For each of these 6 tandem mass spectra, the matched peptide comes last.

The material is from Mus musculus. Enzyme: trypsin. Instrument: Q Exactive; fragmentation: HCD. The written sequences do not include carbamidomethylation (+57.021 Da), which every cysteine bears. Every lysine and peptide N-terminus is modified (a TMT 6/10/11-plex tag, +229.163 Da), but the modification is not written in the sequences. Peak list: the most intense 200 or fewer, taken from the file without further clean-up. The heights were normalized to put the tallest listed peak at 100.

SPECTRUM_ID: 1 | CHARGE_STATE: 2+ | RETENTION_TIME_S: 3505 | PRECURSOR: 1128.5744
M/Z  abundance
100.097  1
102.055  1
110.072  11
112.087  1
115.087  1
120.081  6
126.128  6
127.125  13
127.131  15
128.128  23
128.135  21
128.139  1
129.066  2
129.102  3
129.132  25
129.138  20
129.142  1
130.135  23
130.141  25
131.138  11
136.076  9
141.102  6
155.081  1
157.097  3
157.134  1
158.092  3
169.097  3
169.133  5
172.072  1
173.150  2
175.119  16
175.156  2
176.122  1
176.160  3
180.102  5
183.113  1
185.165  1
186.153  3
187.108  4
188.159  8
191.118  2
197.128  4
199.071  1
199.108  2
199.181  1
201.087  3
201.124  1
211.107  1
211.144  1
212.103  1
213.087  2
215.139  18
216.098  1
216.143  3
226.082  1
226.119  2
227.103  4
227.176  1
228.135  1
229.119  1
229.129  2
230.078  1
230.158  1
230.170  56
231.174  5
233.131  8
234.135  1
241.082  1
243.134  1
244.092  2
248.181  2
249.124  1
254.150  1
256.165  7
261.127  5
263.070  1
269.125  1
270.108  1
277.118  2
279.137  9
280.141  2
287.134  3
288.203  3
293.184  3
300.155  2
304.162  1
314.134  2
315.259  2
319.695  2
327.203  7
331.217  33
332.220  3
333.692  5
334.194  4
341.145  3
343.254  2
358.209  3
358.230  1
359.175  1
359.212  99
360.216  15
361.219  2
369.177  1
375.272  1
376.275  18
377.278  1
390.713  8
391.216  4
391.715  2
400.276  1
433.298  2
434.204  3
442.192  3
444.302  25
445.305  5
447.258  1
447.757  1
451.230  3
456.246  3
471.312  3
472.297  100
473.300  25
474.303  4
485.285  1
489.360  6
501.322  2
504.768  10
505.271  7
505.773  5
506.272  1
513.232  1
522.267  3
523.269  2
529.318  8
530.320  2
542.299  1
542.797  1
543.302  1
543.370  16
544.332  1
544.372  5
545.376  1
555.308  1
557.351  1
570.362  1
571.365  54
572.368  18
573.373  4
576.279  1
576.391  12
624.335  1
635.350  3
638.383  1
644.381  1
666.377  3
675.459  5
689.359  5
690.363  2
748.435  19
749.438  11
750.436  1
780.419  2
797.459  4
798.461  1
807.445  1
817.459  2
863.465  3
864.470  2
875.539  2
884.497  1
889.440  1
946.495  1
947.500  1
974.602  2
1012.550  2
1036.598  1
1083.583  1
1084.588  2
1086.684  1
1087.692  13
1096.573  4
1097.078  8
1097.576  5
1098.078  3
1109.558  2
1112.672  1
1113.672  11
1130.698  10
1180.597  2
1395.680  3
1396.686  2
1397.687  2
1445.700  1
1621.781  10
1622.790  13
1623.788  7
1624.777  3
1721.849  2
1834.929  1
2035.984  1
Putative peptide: ELVPESQAYM(ox)DLLAFER, firm
Error: -0.2 ppm
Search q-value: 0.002
Peak identities: 102.055 is E immonium; 112.087 is R-NH3 immonium; 120.081 is F immonium; 126.128 is tag reporter; 127.125 is tag reporter; 127.131 is tag reporter; 128.128 is tag reporter; 128.135 is tag reporter; 128.139 is tag reporter; 129.132 is tag reporter; 129.138 is tag reporter; 129.142 is tag reporter; 130.135 is tag reporter; 130.141 is tag reporter; 131.138 is tag reporter; 136.076 is Y immonium; 158.092 is y1-NH3; 169.133 is int. VP-CO; 175.119 is y1; 176.122 is y1 13C; 197.128 is int. VP; 199.108 is int. PE-CO; 199.181 is int. LL-CO; 201.124 is int. DL-CO; 216.098 is int. SQ; 227.103 is int. PE; 227.176 is int. LL; 229.119 is int. DL; 230.170 is whole tag; 231.174 is whole tag 13C; 249.124 is int. FE-CO; 263.070 is int. M(ox)D; 277.118 is int. FE; 287.134 is y2-NH3; 304.162 is y2; 314.134 is int. PES; 331.217 is a1; 332.220 is a1 13C; 359.212 is b1; 360.216 is b1 13C; 361.219 is b1 13C2; 434.204 is y3-NH3; 442.192 is int. PESQ; 444.302 is a2; 445.305 is a2 13C; 451.230 is y3; 472.297 is b2; 473.300 is b2 13C; 474.303 is b2 13C2; 513.232 is int. PESQA; 522.267 is y4; 523.269 is y4 13C; 543.370 is a3; 544.372 is a3 13C; 545.376 is a3 13C2; 571.365 is b3; 572.368 is b3 13C; 573.373 is b3 13C2; 635.350 is y5; 748.435 is y6; 749.438 is y6 13C; 750.436 is y6 13C2; 797.459 is b5; 798.461 is b5 13C; 863.465 is y7; 864.470 is y7 13C; 884.497 is b6; 946.495 is y8-CH4SO; 947.500 is y8-CH4SO 13C; 1012.550 is b7; 1083.583 is b8; 1096.573 is precursor-CH4SO^2; 1097.078 is precursor-CH4SO^2 13C; 1097.576 is precursor-CH4SO^2 13C2; 1098.078 is precursor-CH4SO^2 13C3; 1109.558 is y9-CH4SO; 1180.597 is y10-CH4SO; 1395.680 is y12-CH4SO; 1396.686 is y12-CH4SO 13C; 1397.687 is y12-CH4SO 13C2; 1621.781 is y14-CH4SO; 1622.790 is y14-CH4SO 13C; 1623.788 is y14-CH4SO 13C2; 1624.777 is y14-CH4SO 13C3

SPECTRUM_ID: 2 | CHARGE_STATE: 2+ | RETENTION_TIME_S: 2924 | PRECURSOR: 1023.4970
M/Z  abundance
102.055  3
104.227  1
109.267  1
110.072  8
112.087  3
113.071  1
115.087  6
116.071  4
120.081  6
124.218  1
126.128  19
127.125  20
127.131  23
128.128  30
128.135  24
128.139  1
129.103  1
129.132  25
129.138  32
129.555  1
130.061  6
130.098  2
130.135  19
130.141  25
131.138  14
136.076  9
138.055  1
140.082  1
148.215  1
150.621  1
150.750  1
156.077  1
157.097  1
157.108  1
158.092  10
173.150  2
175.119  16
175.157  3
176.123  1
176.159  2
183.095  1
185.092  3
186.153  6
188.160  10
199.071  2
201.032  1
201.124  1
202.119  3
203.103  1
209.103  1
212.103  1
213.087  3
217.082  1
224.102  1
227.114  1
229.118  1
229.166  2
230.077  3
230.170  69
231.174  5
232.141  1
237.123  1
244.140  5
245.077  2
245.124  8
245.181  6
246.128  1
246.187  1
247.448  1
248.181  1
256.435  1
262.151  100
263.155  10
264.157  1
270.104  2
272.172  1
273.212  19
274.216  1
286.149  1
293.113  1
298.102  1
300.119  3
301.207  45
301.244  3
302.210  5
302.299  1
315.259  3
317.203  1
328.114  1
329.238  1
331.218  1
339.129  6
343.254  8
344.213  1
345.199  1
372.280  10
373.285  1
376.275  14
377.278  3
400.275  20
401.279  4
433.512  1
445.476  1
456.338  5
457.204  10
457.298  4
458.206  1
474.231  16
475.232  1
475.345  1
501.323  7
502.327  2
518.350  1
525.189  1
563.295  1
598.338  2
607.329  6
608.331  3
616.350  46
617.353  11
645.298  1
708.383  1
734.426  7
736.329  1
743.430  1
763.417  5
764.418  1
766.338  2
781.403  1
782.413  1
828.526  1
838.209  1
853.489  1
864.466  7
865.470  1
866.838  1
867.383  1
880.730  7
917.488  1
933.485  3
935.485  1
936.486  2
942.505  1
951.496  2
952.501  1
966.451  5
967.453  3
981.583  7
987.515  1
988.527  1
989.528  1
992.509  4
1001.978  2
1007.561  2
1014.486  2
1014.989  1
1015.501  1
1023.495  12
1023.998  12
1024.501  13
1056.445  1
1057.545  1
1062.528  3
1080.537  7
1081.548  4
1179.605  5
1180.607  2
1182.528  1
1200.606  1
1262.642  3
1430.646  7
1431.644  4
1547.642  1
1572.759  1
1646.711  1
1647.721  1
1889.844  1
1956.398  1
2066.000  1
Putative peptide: AVTDFTSEVTYEPDSR, firm
Error: +0.1 ppm
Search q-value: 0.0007
Peak identities: 102.055 is E immonium; 112.087 is R-NH3 immonium; 120.081 is F immonium; 126.128 is tag reporter; 127.125 is tag reporter; 127.131 is tag reporter; 128.128 is tag reporter; 128.135 is tag reporter; 128.139 is tag reporter; 129.132 is tag reporter; 129.138 is tag reporter; 130.135 is tag reporter; 130.141 is tag reporter; 131.138 is tag reporter; 136.076 is Y immonium; 157.108 is y1-H2O; 158.092 is y1-NH3; 175.119 is y1; 176.123 is y1 13C; 185.092 is int. PD-CO; 199.071 is int. TD-H2O; 201.124 is int. VT; 213.087 is int. PD; 217.082 is int. TD; 229.118 is int. EV; 230.170 is whole tag; 231.174 is whole tag 13C; 244.140 is y2-H2O; 245.124 is y2-NH3; 246.128 is y2-NH3 13C; 262.151 is y2; 263.155 is y2 13C; 264.157 is y2 13C2; 273.212 is a1; 274.216 is a1 13C; 293.113 is int. YE; 300.119 is int. PDS; 301.207 is b1; 302.210 is b1 13C; 372.280 is a2; 373.285 is a2 13C; 400.275 is b2; 401.279 is b2 13C; 457.204 is y4-NH3; 458.206 is y4-NH3 13C; 474.231 is y4; 475.232 is y4 13C; 501.323 is b3; 502.327 is b3 13C; 598.338 is b4-H2O; 616.350 is b4; 617.353 is b4 13C; 763.417 is b5; 764.418 is b5 13C; 766.338 is y6; 864.466 is b6; 865.470 is b6 13C; 867.383 is y7; 933.485 is b7-H2O; 951.496 is b7; 952.501 is b7 13C; 966.451 is y8; 967.453 is y8 13C; 1014.486 is precursor-H2O^2; 1014.989 is precursor-H2O^2 13C; 1023.495 is precursor^2; 1023.998 is precursor^2 13C; 1024.501 is precursor^2 13C2; 1062.528 is b8-H2O; 1080.537 is b8; 1081.548 is b8 13C; 1179.605 is b9; 1180.607 is b9 13C; 1182.528 is y10; 1262.642 is b10-H2O; 1430.646 is y12; 1431.644 is y12 13C; 1572.759 is b12; 1646.711 is y14; 1647.721 is y14 13C

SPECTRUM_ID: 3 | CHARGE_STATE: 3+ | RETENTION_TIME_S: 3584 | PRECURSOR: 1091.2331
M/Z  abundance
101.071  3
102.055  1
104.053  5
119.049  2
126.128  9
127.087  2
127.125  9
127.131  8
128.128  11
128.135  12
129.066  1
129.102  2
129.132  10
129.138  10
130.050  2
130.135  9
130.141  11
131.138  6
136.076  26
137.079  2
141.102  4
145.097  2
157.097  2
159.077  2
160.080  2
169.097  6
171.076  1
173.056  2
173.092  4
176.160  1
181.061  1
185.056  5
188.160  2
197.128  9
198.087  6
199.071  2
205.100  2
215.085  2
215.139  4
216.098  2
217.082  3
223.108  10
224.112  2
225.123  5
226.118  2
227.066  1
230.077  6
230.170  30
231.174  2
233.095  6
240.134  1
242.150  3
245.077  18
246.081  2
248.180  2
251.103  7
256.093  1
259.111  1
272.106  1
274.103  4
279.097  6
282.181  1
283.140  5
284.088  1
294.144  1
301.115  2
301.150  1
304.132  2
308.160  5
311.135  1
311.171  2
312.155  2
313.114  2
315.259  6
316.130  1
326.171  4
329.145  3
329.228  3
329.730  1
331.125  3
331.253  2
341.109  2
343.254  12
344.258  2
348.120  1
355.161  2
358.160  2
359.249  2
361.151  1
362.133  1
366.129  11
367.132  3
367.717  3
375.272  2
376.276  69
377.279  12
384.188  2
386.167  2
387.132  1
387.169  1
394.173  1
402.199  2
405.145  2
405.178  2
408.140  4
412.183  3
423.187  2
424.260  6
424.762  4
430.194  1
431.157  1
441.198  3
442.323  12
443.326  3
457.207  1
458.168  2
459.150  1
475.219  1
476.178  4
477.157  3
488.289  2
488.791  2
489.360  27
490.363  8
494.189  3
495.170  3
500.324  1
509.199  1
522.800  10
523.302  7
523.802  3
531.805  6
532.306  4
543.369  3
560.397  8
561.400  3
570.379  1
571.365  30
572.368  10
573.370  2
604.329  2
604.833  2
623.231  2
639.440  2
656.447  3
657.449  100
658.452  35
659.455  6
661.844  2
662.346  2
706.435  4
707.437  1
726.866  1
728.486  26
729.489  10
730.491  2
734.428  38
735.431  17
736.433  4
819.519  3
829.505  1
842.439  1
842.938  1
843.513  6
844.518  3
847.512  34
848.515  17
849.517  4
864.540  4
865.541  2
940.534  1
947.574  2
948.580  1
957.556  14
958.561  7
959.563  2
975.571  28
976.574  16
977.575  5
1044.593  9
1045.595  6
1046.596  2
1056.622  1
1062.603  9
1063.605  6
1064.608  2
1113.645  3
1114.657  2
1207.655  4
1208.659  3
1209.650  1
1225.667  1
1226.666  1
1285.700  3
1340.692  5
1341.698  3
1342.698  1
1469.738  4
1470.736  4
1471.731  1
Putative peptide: IVEYLQSYDEITAMTGDGVNDAPALK, firm
Error: +1.2 ppm
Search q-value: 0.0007
Peak identities: 101.071 is Q immonium; 102.055 is E immonium; 104.053 is M immonium; 126.128 is tag reporter; 127.125 is tag reporter; 127.131 is tag reporter; 128.128 is tag reporter; 128.135 is tag reporter; 129.102 is int. GV-CO; 129.132 is tag reporter; 129.138 is tag reporter; 130.135 is tag reporter; 130.141 is tag reporter; 131.138 is tag reporter; 136.076 is Y immonium; 137.079 is Y immonium 13C; 141.102 is int. AP-CO; 145.097 is int. TA-CO; 157.097 is int. GV; 159.077 is int. TG; 169.097 is int. AP; 173.056 is int. GD; 173.092 is int. TA; 197.128 is int. IT-H2O; 198.087 is int. QS-H2O; 205.100 is int. MT-CO; 215.085 is int. MT-H2O; 215.139 is int. IT; 216.098 is int. QS; 217.082 is int. DE-CO; 223.108 is int. SY-CO; 224.112 is int. SY-CO 13C; 227.066 is int. DE-H2O; 230.077 is int. ND; 230.170 is whole tag; 231.174 is whole tag 13C; 233.095 is int. MT; 240.134 is int. APA; 242.150 is int. LQ; 245.077 is int. DE; 246.081 is int. DE 13C; 251.103 is int. SY; 256.093 is int. TGD-H2O; 274.103 is int. TGD; 279.097 is int. YD; 282.181 is int. PAL; 301.115 is int. NDA; 304.132 is int. TAM; 315.259 is a1; 329.145 is int. VND; 329.228 is y4^2; 329.730 is y4^2 13C; 331.125 is int. TGDG; 343.254 is b1; 344.258 is b1 13C; 348.120 is int. SYD-H2O; 355.161 is int. DAPA; 358.160 is int. DEI; 359.249 is y1-NH3; 361.151 is int. AMTG; 366.129 is int. SYD; 367.132 is int. SYD 13C; 376.276 is y1; 377.279 is y1 13C; 386.167 is int. DGVN; 405.145 is int. MTGD; 405.178 is int. TAMT; 408.140 is int. YDE; 442.323 is b2; 443.326 is b2 13C; 489.360 is y2; 490.363 is y2 13C; 494.189 is int. QSYD; 495.170 is int. SYDE; 543.369 is a3; 560.397 is y3; 561.400 is y3 13C; 571.365 is b3; 572.368 is b3 13C; 573.370 is b3 13C2; 639.440 is y4-H2O; 657.449 is y4; 658.452 is y4 13C; 659.455 is y4 13C2; 706.435 is a4; 707.437 is a4 13C; 728.486 is y5; 729.489 is y5 13C; 730.491 is y5 13C2; 734.428 is b4; 735.431 is b4 13C; 736.433 is b4 13C2; 819.519 is a5; 829.505 is b5-H2O; 843.513 is y6; 844.518 is y6 13C; 847.512 is b5; 848.515 is b5 13C; 849.517 is b5 13C2; 940.534 is y7-NH3; 947.574 is a6; 948.580 is a6 13C; 957.556 is y7; 958.561 is y7 13C; 959.563 is y7 13C2; 975.571 is b6; 976.574 is b6 13C; 977.575 is b6 13C2; 1044.593 is b7-H2O; 1045.595 is b7-H2O 13C; 1046.596 is b7-H2O 13C2; 1056.622 is y8; 1062.603 is b7; 1063.605 is b7 13C; 1064.608 is b7 13C2; 1113.645 is y9; 1114.657 is y9 13C; 1207.655 is b8-H2O; 1208.659 is b8-H2O 13C; 1225.667 is b8; 1226.666 is b8 13C; 1285.700 is y11; 1340.692 is b9; 1341.698 is b9 13C; 1342.698 is b9 13C2; 1469.738 is b10; 1470.736 is b10 13C; 1471.731 is b10 13C2

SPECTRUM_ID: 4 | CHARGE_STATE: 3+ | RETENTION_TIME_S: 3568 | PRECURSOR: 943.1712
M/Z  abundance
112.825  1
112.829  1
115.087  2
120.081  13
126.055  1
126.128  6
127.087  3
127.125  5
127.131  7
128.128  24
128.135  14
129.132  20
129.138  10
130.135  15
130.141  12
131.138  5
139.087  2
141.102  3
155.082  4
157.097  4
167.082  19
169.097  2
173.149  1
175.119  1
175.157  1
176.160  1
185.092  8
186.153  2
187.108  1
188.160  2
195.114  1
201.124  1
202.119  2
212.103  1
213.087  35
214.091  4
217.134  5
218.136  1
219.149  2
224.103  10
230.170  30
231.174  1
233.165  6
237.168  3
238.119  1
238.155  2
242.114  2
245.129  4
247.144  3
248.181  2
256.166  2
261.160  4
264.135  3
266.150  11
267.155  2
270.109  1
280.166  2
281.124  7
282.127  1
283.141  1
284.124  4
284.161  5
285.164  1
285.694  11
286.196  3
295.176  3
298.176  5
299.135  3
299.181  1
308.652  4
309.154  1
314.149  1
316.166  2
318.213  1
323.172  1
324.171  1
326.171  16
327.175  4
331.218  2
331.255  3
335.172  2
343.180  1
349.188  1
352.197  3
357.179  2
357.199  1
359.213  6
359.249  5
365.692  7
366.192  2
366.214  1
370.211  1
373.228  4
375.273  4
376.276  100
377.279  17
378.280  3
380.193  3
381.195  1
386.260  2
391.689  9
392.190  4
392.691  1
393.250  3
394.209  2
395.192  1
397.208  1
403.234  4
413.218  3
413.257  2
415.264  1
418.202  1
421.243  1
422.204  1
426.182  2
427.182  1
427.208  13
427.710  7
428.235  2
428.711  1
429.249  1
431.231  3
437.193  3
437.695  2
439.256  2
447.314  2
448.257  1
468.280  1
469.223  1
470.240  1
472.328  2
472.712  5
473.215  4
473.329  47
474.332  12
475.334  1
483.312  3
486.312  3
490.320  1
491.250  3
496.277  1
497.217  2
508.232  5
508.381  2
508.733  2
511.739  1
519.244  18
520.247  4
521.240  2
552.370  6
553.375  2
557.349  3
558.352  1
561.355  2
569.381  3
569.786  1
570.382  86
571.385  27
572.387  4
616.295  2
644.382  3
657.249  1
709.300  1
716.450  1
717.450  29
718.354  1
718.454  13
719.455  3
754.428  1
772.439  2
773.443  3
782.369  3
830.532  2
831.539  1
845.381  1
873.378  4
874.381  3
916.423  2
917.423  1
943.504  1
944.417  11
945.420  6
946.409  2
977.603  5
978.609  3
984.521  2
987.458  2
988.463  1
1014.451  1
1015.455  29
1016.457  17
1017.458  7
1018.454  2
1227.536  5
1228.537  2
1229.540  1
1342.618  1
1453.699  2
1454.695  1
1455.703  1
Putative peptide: ECPPCAAPDLLGGPSVFIFPPK, firm
Error: +2.2 ppm
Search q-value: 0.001
Peak identities: 120.081 is F immonium; 126.128 is tag reporter; 127.087 is int. GP-CO; 127.125 is tag reporter; 127.131 is tag reporter; 128.128 is tag reporter; 128.135 is tag reporter; 129.132 is tag reporter; 129.138 is tag reporter; 130.135 is tag reporter; 130.141 is tag reporter; 131.138 is tag reporter; 141.102 is int. AP-CO; 155.082 is int. GP; 157.097 is int. PS-CO; 167.082 is int. PS-H2O; 169.097 is int. AP; 185.092 is int. PS; 187.108 is int. SV; 195.114 is int. PP; 212.103 is int. GGP; 213.087 is int. PD; 214.091 is int. PD 13C; 217.134 is int. FP-CO; 218.136 is int. FP-CO 13C; 219.149 is int. VF-CO; 224.103 is int. GPS-H2O; 230.170 is whole tag; 231.174 is whole tag 13C; 233.165 is int. FI-CO; 237.168 is y2^2; 242.114 is int. GPS; 245.129 is int. FP; 247.144 is int. VF; 261.160 is int. FI; 266.150 is int. PSV-H2O; 267.155 is int. PSV-H2O 13C; 284.124 is int. APD; 284.161 is int. PSV; 285.164 is int. PSV 13C; 285.694 is y3^2; 286.196 is y3^2 13C; 299.135 is int. GGPS; 326.171 is int. PDL; 327.175 is int. PDL 13C; 331.218 is a1; 359.213 is b1; 359.249 is y1-NH3; 376.276 is y1; 377.279 is y1 13C; 378.280 is y1 13C2; 397.208 is int. APDL; 426.182 is int. PPCA; 431.231 is int. PSVF; 439.256 is int. PDLL; 473.329 is y2; 474.332 is y2 13C; 475.334 is y2 13C2; 491.250 is a2; 496.277 is int. PDLLG; 497.217 is int. PPCAA; 519.244 is b2; 520.247 is b2 13C; 552.370 is y3-H2O; 553.375 is y3-H2O 13C; 570.382 is y3; 571.385 is y3 13C; 572.387 is y3 13C2; 616.295 is b3; 717.450 is y4; 718.454 is y4 13C; 719.455 is y4 13C2; 830.532 is y5; 831.539 is y5 13C; 845.381 is a5; 873.378 is b5; 874.381 is b5 13C; 977.603 is y6; 978.609 is y6 13C; 987.458 is a7; 988.463 is a7 13C; 1015.455 is b7; 1016.457 is b7 13C; 1017.458 is b7 13C2; 1018.454 is b7 13C3; 1227.536 is b9; 1228.537 is b9 13C; 1229.540 is b9 13C2; 1453.699 is b11; 1454.695 is b11 13C; 1455.703 is b11 13C2

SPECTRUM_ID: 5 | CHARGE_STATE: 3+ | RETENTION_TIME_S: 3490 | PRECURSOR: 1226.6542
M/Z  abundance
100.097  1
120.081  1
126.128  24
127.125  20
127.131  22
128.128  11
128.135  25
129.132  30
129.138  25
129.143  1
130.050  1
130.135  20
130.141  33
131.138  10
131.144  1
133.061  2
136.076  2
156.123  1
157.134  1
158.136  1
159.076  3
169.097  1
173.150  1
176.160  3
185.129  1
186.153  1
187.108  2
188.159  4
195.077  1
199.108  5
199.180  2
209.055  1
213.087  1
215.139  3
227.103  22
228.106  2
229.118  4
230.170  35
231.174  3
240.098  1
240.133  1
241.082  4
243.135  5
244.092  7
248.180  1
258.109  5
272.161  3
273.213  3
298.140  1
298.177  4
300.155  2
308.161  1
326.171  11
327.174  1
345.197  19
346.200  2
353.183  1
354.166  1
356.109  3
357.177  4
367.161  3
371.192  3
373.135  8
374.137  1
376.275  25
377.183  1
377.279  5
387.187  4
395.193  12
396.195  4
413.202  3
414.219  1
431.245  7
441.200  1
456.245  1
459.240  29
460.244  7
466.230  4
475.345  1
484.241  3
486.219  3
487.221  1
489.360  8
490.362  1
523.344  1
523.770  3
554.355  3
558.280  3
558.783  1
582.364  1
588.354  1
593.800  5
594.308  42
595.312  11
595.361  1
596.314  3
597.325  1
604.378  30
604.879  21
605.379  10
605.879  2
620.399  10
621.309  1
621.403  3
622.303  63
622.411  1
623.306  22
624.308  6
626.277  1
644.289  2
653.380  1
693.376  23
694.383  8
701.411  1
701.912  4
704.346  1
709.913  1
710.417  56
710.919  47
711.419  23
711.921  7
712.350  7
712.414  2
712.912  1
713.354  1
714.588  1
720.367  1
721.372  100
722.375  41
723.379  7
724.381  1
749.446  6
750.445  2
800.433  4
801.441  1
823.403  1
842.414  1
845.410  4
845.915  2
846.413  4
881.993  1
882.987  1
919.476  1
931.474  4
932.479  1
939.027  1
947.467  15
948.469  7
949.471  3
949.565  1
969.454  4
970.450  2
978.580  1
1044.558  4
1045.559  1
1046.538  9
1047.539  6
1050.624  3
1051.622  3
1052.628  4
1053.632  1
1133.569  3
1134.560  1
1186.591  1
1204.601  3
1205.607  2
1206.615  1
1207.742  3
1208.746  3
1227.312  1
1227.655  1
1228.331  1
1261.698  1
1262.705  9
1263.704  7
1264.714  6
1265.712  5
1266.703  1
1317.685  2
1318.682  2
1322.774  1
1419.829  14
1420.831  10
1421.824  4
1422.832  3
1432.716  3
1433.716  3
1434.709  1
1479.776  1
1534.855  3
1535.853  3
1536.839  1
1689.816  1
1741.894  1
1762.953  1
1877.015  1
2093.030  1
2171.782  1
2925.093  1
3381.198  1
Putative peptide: DNYVPEVSALDQEIIEVDPDTKEMLK, firm
Error: +1.1 ppm
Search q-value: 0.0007
Peak identities: 126.128 is tag reporter; 127.125 is tag reporter; 127.131 is tag reporter; 128.128 is tag reporter; 128.135 is tag reporter; 129.132 is tag reporter; 129.138 is tag reporter; 129.143 is tag reporter; 130.135 is tag reporter; 130.141 is tag reporter; 131.138 is tag reporter; 131.144 is tag reporter; 136.076 is Y immonium; 157.134 is int. AL-CO; 159.076 is int. SA; 169.097 is int. VS-H2O; 185.129 is int. AL; 187.108 is int. VS; 199.108 is int. PE-CO; 213.087 is int. DP; 215.139 is int. EI-CO; 227.103 is int. PE; 228.106 is int. PE 13C; 229.118 is int. EV; 230.170 is whole tag; 231.174 is whole tag 13C; 240.098 is int. QE-H2O; 243.135 is int. EI; 244.092 is int. DQ; 258.109 is int. QE; 272.161 is int. SAL; 300.155 is int. ALD; 308.161 is int. VPE-H2O; 326.171 is int. VPE; 327.174 is int. VPE 13C; 345.197 is b1; 346.200 is b1 13C; 353.183 is int. QEI-H2O; 357.177 is int. LDQ; 371.192 is int. QEI; 373.135 is int. DQE; 374.137 is int. DQE 13C; 376.275 is y1; 377.183 is int. NYV; 377.279 is y1 13C; 387.187 is int. EVSA; 413.202 is int. PEVS; 431.245 is a2; 441.200 is int. EVDP; 459.240 is b2; 460.244 is b2 13C; 484.241 is int. PEVSA; 486.219 is int. LDQE; 487.221 is int. LDQE 13C; 489.360 is y2; 490.362 is y2 13C; 588.354 is int. TKE; 594.308 is a3; 595.312 is a3 13C; 596.314 is a3 13C2; 597.325 is int. PEVSAL; 604.378 is y6^2; 604.879 is y6^2 13C; 605.379 is y6^2 13C2; 605.879 is y6^2 13C3; 620.399 is y3; 621.403 is y3 13C; 622.303 is b3; 622.411 is y3 13C2; 623.306 is b3 13C; 624.308 is b3 13C2; 653.380 is y7-NH3^2; 693.376 is a4; 694.383 is a4 13C; 701.411 is y8-H2O^2; 704.346 is b4-NH3; 710.417 is y8^2; 710.919 is y8^2 13C; 711.419 is y8^2 13C2; 711.921 is y8^2 13C3; 721.372 is b4; 722.375 is b4 13C; 723.379 is b4 13C2; 724.381 is b4 13C3; 749.446 is y4; 750.445 is y4 13C; 800.433 is int. PDTKE; 801.441 is int. PDTKE 13C; 881.993 is y11^2; 919.476 is a6; 931.474 is int. PDTKEM; 932.479 is int. PDTKEM 13C; 947.467 is b6; 948.469 is b6 13C; 949.471 is b6 13C2; 1046.538 is b7; 1047.539 is b7 13C; 1133.569 is b8; 1186.591 is b9-H2O; 1204.601 is b9; 1205.607 is b9 13C; 1206.615 is b9 13C2; 1207.742 is y6; 1208.746 is y6 13C; 1317.685 is b10; 1318.682 is b10 13C; 1322.774 is y7; 1419.829 is y8; 1420.831 is y8 13C; 1421.824 is y8 13C2; 1422.832 is y8 13C3; 1432.716 is b11; 1433.716 is b11 13C; 1434.709 is b11 13C2; 1534.855 is y9; 1535.853 is y9 13C; 1689.816 is b13; 1762.953 is y11

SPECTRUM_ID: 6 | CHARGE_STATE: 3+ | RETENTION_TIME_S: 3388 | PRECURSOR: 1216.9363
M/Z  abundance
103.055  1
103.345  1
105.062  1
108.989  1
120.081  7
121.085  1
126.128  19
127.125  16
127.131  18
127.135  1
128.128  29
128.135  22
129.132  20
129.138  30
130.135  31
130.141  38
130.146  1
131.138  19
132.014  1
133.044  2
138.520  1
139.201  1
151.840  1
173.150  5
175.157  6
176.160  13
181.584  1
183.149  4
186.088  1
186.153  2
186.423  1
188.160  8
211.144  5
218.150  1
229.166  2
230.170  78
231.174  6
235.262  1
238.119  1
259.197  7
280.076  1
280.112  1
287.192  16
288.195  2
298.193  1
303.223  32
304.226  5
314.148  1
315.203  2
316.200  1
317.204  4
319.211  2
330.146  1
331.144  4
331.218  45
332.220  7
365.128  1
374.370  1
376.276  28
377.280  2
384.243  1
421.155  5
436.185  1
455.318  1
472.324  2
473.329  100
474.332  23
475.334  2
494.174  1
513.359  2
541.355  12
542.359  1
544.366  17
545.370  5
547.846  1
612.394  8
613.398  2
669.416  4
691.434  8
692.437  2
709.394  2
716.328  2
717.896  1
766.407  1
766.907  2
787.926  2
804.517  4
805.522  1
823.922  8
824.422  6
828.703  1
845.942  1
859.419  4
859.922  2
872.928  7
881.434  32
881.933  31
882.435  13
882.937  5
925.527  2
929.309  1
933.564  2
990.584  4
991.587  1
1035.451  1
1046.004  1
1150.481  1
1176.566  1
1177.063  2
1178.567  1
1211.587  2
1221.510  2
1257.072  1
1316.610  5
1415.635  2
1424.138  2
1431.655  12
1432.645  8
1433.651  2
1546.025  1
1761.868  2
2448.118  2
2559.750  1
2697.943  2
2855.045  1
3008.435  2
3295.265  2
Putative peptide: TPLAGQQFTSRDDDPYCVACFGELFAPK, firm
Error: +2.1 ppm
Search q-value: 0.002
Peak identities: 120.081 is F immonium; 121.085 is F immonium 13C; 126.128 is tag reporter; 127.125 is tag reporter; 127.131 is tag reporter; 127.135 is tag reporter; 128.128 is tag reporter; 128.135 is tag reporter; 129.132 is tag reporter; 129.138 is tag reporter; 130.135 is tag reporter; 130.141 is tag reporter; 130.146 is tag reporter; 131.138 is tag reporter; 133.044 is C(cam) immonium; 183.149 is int. PL-CO; 186.088 is int. GQ; 211.144 is int. PL; 230.170 is whole tag; 231.174 is whole tag 13C; 303.223 is a1; 304.226 is a1 13C; 314.148 is int. GQQ; 331.144 is int. CVA; 331.218 is b1; 332.220 is b1 13C; 365.128 is int. CFG; 376.276 is y1; 377.280 is y1 13C; 421.155 is int. PYC; 455.318 is y2-H2O; 473.329 is y2; 474.332 is y2 13C; 475.334 is y2 13C2; 494.174 is int. CFGE; 513.359 is a3; 541.355 is b3; 542.359 is b3 13C; 544.366 is y3; 545.370 is y3 13C; 612.394 is b4; 613.398 is b4 13C; 669.416 is b5; 691.434 is y4; 692.437 is y4 13C; 766.407 is b12^2; 766.907 is b12^2 13C; 804.517 is y5; 805.522 is y5 13C; 823.922 is b13^2; 824.422 is b13^2 13C; 872.928 is b14-NH3^2; 881.434 is b14^2; 881.933 is b14^2 13C; 882.435 is b14^2 13C2; 882.937 is b14^2 13C3; 925.527 is b7; 933.564 is y6; 990.584 is y7; 991.587 is y7 13C; 1176.566 is b19^2; 1177.063 is b19^2 13C; 1761.868 is b14